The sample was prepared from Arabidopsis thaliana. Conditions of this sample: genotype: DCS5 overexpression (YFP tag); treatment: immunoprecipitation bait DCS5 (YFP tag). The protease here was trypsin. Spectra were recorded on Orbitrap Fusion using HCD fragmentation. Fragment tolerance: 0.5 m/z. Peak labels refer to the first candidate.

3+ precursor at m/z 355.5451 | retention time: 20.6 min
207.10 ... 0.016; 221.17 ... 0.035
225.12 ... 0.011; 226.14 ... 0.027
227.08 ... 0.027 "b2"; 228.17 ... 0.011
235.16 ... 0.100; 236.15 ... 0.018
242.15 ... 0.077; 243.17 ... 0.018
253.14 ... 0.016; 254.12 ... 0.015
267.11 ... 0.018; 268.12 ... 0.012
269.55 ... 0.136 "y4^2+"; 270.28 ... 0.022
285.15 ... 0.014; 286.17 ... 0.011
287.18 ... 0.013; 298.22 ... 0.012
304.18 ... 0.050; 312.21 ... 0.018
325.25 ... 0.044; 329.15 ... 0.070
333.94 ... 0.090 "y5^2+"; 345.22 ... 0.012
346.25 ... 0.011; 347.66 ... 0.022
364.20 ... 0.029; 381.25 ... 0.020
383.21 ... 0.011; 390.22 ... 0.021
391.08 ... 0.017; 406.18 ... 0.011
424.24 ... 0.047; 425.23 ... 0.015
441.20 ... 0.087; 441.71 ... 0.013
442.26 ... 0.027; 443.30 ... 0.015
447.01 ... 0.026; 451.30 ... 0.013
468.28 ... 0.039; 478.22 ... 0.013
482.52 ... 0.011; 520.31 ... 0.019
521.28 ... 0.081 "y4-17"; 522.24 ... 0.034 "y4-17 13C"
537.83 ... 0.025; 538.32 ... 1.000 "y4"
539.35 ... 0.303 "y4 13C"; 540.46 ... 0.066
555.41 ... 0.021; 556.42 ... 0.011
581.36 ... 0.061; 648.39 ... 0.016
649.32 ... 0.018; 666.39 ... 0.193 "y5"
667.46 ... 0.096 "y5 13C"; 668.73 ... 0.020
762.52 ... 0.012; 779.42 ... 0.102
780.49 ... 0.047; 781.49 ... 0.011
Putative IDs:
1. IIGDQIHLR - 90%
PTMs: none
Elemental formula: C47H81N15O13
Monoisotopic mass: 1063.6138 Da
Precursor mass error: -0.3 ppm
Share of listed intensity explained: 56%
Observed mass: 1063.613 Da